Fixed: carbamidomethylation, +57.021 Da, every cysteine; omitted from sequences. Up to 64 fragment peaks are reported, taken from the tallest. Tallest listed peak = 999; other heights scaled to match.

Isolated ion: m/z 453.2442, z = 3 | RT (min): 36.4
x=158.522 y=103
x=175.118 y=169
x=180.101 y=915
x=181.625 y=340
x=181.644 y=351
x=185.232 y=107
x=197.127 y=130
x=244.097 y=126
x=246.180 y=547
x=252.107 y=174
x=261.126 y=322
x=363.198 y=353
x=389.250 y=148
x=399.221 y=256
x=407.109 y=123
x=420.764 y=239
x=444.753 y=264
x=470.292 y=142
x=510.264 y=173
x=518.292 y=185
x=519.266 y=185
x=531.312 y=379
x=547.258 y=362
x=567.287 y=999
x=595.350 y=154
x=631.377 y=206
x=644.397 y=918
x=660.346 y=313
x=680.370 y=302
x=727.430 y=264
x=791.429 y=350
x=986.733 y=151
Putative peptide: EALNHLIGFTSR
Estimated probability: 90%
Modified residues: none | Elemental formula: C60H96N18O18 | Monoisotopic mass: 1356.7150 Da | Bonds covered: 5 of 11 | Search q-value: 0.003 | Protein's organism: Saccharomyces cerevisiae | Neutral mass: 1356.711 Da
Fragment ions:
175.118	y1
363.198	y3
510.264	y4
547.258	b5-18
567.287	y5
660.346	b6-18
680.370	y6
791.429	b7

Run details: Organism(s): Saccharomyces cerevisiae. Vacuole isolation from stationary-phase cells; digestion with the Preomics iST kit; label-free DDA on an Orbitrap Eclipse with FAIMS (-45/-65 V); Proteome Discoverer search against UniProt yeast, 1% FDR. The sample: strain: BY4741; material: isolated vacuoles; genotype: vps35 deletion; time: stationary phase. Protease for the digest: trypsin. Instrument: Orbitrap Eclipse (fragmentation by HCD).